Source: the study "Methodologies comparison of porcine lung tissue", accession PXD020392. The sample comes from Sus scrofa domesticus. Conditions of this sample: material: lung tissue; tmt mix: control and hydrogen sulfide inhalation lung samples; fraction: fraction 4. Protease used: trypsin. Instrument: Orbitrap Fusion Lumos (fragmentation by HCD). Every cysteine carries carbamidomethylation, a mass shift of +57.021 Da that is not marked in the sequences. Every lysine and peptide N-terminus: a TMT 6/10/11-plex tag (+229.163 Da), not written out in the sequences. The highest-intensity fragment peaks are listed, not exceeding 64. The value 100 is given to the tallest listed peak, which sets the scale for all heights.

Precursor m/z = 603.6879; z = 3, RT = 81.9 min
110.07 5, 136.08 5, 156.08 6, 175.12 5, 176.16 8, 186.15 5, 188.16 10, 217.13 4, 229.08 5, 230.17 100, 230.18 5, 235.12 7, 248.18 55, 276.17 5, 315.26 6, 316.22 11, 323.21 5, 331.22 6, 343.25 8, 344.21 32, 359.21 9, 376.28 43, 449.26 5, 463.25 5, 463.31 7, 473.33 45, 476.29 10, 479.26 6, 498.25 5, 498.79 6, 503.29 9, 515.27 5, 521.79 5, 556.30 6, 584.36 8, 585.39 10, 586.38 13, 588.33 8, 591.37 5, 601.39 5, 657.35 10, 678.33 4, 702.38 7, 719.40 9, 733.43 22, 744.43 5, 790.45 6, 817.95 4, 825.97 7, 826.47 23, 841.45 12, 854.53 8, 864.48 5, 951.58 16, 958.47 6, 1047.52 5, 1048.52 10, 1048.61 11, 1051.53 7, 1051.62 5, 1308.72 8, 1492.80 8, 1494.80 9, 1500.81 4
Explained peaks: 376.28 is y1 +K; 473.33 is y2 +P; 601.39 is y3 +Q; 854.53 is y6 +PGV; 951.58 is y7 +P; 476.29 is y7++; 733.43 is y11++; 344.21 is b1 +N; 588.33 is b3 +PF; 702.38 is b4 +N; 584.36 is y3-NH3; 841.45 is b5-NH3; 316.22 is a1; 479.26 is internal PPGVQ; 515.27 is internal PFNR; 230.17 is intact tag
Suggested sequence: NPFNRPPGVQPK [99%]
Modified residues: only the fixed ones; Chemical formula: C77[13C]8H135N21[15N]2O20; Precursor error: -2.4 ppm; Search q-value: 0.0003; Observed mass: 1808.042 Da; Order not fixed by the main ion series: P2-F3, P7-V9